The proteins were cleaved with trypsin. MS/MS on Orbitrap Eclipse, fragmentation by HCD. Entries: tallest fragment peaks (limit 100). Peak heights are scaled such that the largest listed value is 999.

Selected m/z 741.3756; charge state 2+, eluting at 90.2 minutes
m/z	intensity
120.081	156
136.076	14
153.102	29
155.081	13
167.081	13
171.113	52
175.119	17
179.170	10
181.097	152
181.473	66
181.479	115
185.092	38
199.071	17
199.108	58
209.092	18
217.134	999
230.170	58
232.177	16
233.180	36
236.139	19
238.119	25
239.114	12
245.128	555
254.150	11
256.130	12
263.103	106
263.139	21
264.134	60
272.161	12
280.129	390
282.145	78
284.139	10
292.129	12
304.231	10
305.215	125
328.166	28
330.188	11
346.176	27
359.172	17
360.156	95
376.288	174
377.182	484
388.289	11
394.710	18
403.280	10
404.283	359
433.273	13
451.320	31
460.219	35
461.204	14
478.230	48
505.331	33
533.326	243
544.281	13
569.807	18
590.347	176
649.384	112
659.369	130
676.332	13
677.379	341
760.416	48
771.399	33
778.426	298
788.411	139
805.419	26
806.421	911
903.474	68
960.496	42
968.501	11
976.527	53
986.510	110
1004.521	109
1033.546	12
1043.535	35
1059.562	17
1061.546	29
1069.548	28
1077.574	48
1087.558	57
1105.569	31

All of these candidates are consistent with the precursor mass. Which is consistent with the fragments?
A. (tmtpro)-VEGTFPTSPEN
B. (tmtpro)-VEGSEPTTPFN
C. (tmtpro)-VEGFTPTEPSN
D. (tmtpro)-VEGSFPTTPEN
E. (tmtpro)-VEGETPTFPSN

B, that is, (tmtpro)-VEGSEPTTPFN. A count of matched b and y ions gives 3 for A, 12 for B, 3 for C, 4 for D and 3 for E.

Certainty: 0.99
Labelled peaks: 120.081 = F immonium; 171.113 = internal PT-CO; 181.097 = internal PT-H2O; 199.108 = internal PT; 217.134 = internal PF-CO; 245.128 = internal PF; 263.103 = y2-NH3; 280.129 = y2; 305.215 = whole tag; 328.166 = internal TPF-H2O; 346.176 = internal TPF; 359.172 = y3-H2O; 360.156 = y3-NH3; 376.288 = a1; 377.182 = y3; 404.283 = b1; 460.219 = y4-H2O; 461.204 = y4-NH3; 478.230 = y4; 505.331 = a2; 533.326 = b2; 544.281 = internal PTTPF; 590.347 = b3; 649.384 = a4; 659.369 = b4-H2O; 676.332 = y6; 677.379 = b4; 778.426 = a5; 788.411 = b5-H2O; 806.421 = b5; 903.474 = b6; 976.527 = a7; 986.510 = b7-H2O; 1004.521 = b7; 1077.574 = a8; 1087.558 = b8-H2O; 1105.569 = b8